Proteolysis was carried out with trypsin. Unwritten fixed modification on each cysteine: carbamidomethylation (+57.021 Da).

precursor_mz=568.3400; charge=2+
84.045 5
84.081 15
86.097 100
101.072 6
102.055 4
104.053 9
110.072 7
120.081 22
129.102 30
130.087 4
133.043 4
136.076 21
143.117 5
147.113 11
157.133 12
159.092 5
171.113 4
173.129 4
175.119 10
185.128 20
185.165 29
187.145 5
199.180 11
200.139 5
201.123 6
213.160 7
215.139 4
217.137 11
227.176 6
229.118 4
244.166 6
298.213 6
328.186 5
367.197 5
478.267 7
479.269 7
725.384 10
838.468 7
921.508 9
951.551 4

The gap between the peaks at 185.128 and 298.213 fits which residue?
The match is leucine or isoleucine (L/I): gap 113.085, residue mass 113.084.

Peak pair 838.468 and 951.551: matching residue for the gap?
The gap amounts to 113.083; the matching residue is leucine or isoleucine (L/I) at residue mass 113.084.

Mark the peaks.
- 84.08: imm K-NH3
- 86.10: imm L/I
- 129.10: y_1-H2O
- 130.09: y_1-NH3
- 136.08: imm Y
- 147.11: y_1
- 157.13: a_2
- 173.13: int(LS-CO)
- 185.13: b_2
- 199.18: int(IL-CO)
- 201.12: int(LS)
- 227.18: int(IL)
- 298.21: b_3
- 367.20: y_3
- 725.38: y_7
- 838.47: y_8
- 951.55: y_9

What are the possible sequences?
IAILSSLAYGK (prob. 0.90); alternatively LALIESAYKK (prob. 0.05)
The fragments do not clearly separate these candidates.

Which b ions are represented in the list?
b2 and b3.

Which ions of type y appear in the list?
y1, y3, y7, y8 and y9.